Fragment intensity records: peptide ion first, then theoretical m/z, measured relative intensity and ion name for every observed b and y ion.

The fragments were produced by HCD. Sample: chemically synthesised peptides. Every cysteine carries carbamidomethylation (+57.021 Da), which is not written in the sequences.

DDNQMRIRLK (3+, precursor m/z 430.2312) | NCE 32
147.113 <5.30> "y1+"
231.061 <11.14> "b2+"
260.197 <2.14> "y2+"
265.195 <0.53> "y4++"
343.245 <8.42> "y5++"
345.104 <2.01> "b3+"
408.765 <25.73> "y6++"
416.298 <1.65> "y3+"
472.795 <28.30> "y7++"
515.248 <2.58> "b8++"
529.382 <5.28> "y4+"
529.816 <100.00> "y8++"
571.790 <1.02> "b9++"
587.330 <41.38> "y9++"

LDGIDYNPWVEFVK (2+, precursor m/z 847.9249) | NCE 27
147.113 <8.73> "y1+"
229.118 <17.22> "b2+"
246.181 <7.40> "y2+"
286.140 <61.57> "b3+"
393.250 <13.95> "y3+"
399.224 <8.37> "b4+"
452.750 <2.13> "y7++"
509.771 <0.64> "y8++"
514.251 <14.16> "b5+"
522.292 <26.07> "y4+"
591.303 <0.48> "y9++"
621.361 <10.89> "y5+"
648.817 <0.40> "y10++"
677.314 <5.37> "b6+"
705.359 <0.97> "y11++"
733.869 <1.33> "y12++"
791.357 <9.61> "b7+"
807.440 <6.26> "y6+"
888.410 <1.17> "b8+"
904.493 <100.00> "y7+"
1018.536 <41.87> "y8+"
1074.489 <1.64> "b9+"
1173.557 <2.59> "b10+"
1181.599 <29.47> "y9+"
1296.626 <69.68> "y10+"
1302.600 <1.94> "b11+"
1409.710 <3.40> "y11+"
1449.668 <1.00> "b12+"
1466.731 <9.31> "y12+"
1548.737 <0.73> "b13+"
1581.758 <4.03> "y13+"

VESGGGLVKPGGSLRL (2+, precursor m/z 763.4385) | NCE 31
229.118 <11.08> "b2+"
288.203 <1.30> "y2+"
316.150 <2.20> "b3+"
401.287 <0.90> "y3+"
414.259 <3.71> "y8++"
430.193 <0.60> "b5+"
463.793 <0.97> "y9++"
487.215 <4.37> "b6+"
488.319 <0.86> "y4+"
520.335 <1.16> "y10++"
545.341 <1.76> "y5+"
548.846 <3.18> "y11++"
577.356 <3.90> "y12++"
600.299 <14.12> "b7+"
602.362 <3.78> "y6+"
605.867 <8.83> "y13++"
649.383 <38.75> "y14++"
697.891 <4.02> "b15++"
699.415 <100.00> "y7+"
713.904 <15.83> "y15++"
827.510 <41.11> "y8+"
924.515 <1.06> "b10+"
926.578 <23.56> "y9+"
1039.662 <4.30> "y10+"
1096.684 <3.92> "y11+"
1125.590 <0.43> "b13+"
1153.705 <4.11> "y12+"
1210.727 <5.29> "y13+"
1238.674 <0.30> "b14+"
1297.759 <15.83> "y14+"
1426.801 <0.73> "y15+"

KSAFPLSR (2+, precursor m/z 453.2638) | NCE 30
175.119 <9.61> "y1+"
216.134 <5.37> "b2+"
236.648 <2.21> "y4++"
262.151 <1.59> "y2+"
287.171 <2.05> "b3+"
310.182 <0.85> "y5++"
375.235 <1.59> "y3+"
389.216 <3.03> "y7++"
434.240 <4.52> "b4+"
472.288 <46.85> "y4+"
619.356 <18.70> "y5+"
644.377 <0.91> "b6+"
690.393 <41.38> "y6+"
731.409 <0.85> "b7+"
777.425 <100.00> "y7+"

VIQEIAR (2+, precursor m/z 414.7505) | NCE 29
175.119 <20.31> "y1+"
213.160 <10.66> "b2+"
246.156 <8.83> "y2+"
308.674 <1.52> "y5++"
341.218 <2.13> "b3+"
359.240 <13.34> "y3+"
365.216 <1.66> "y6++"
488.283 <28.08> "y4+"
616.341 <100.00> "y5+"
654.382 <1.49> "b6+"
729.425 <12.73> "y6+"

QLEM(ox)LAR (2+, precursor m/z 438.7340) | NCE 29
175.119 <56.40> "y1+"
242.150 <10.77> "b2+"
246.156 <88.62> "y2+"
253.641 <7.27> "y4++"
318.163 <8.86> "y5++"
359.240 <90.48> "y3+"
371.193 <1.55> "b3+"
374.705 <5.89> "y6++"
506.276 <62.55> "y4+"
635.318 <100.00> "y5+"
748.402 <16.94> "y6+"